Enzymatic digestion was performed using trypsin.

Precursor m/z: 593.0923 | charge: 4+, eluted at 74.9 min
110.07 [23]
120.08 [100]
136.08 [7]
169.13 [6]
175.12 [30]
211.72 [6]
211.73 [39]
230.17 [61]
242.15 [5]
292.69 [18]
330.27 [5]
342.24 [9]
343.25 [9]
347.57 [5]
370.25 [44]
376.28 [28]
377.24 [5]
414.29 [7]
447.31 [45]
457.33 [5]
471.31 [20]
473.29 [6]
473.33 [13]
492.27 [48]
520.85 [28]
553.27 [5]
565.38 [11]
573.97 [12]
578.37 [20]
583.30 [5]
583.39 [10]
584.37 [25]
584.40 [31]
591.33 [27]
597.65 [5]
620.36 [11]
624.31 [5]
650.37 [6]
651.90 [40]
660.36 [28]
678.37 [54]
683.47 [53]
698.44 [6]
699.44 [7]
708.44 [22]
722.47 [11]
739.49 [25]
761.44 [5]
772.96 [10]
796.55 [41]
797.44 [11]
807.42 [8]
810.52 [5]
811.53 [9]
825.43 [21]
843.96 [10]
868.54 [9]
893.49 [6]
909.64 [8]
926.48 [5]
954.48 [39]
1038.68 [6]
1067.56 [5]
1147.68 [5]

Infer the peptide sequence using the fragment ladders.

Since the precursor at m/z 593.0923 has charge 4+, its neutral mass is 2368.340 Da.

y ions, from the C-terminus, starting at water plus a proton (19.018):
y1 376.28: +357.26 = K(+229.16)
y2 447.31: +71.03 = A
y3 584.37: +137.06 = H
Delta mass, final y ion to intact peptide (MH+): 1784.98 = unidentified residues

b series | from N-terminus | start H+ (1.007):
b1 377.24: +376.23 = F with the terminal +229.16
b2 492.27: +115.03 = D
b3 591.33: +99.06 = V
b4 678.37: +87.04 = S
b5 825.43: +147.06 = F
b6 954.48: +129.05 = E
b7 1067.56: +113.08 = L/I

The complement of y 584.37 lies 718.42 from b 1067.56: unidentified residues

The steps fix [+229.1629]-FDVSFEL[718.42 Da]HAK[+229.1629], where a mass stands for residues that they leave open. Any L could be I.

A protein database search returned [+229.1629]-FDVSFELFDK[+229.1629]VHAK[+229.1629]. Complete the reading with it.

FDK[+229.1629]V accounts for the 718.42 gap (calc. 718.422).
Peptide mass: 2368.340 Da (calculated).

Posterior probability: 0.99
Peak identities:
- imm. F, 120.08
- whole tag, 230.17
- b4, 678.37
- b2, 492.27
- y2, 447.31
- y7(2+), 651.90
- b6, 954.48
- y5(2+), 520.85
- b4-H2O, 660.36
- y1, 376.28
- b3, 591.33
- y3, 584.37
- imm. H, 110.07
- y8(2+), 708.44
- b5, 825.43
- y6(2+), 578.37
- y3(2+), 292.69
- a5, 797.44
- int FDK[+229.1629], 620.36
- y9(2+), 772.96
- b10(2+), 843.96
- b5-H2O, 807.42
- y8-H2O(2+), 699.44
- int DK[+229.1629], 473.29
- b11(2+), 893.49
- a4, 650.37
- b7, 1067.56
- b1, 377.24
- a6, 926.48
- int K[+229.1629]V, 457.33
- y5(3+), 347.57
Likely co-fragmented peptide: [+229.1629]-LQLVIIEPVVIRR/3 at m/z 593.06, with y1 175.12, b2 471.31, b3 584.40, b4 683.47, y6 739.49, b5 796.55, y7 868.54, b6 909.64, b7 1038.68